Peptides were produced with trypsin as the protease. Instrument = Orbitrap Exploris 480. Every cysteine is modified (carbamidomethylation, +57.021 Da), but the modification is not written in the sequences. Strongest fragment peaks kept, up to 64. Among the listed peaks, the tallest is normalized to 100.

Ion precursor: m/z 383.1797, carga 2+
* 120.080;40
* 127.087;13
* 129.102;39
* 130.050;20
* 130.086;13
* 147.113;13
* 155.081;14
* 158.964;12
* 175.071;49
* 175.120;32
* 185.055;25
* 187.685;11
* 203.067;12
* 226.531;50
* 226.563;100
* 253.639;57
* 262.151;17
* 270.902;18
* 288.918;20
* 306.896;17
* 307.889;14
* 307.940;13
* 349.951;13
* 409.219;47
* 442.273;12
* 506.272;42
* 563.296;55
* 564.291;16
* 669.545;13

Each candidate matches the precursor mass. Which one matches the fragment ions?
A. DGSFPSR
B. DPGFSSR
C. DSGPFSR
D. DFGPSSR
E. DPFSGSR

C - DSGPFSR. For the b and y ions, the match counts are 4 for A, 2 for B, 7 for C, 2 for D and 2 for E.

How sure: 0.98
Fragment ions: 253.639 y4 2+ | 563.296 y5 | 175.071 a2 | 409.219 y3 | 506.272 y4 | 120.080 immonium F | 175.120 y1 | 185.055 b2-H2O | 262.151 y2 | 155.081 int GP | 127.087 int GP-CO | 203.067 b2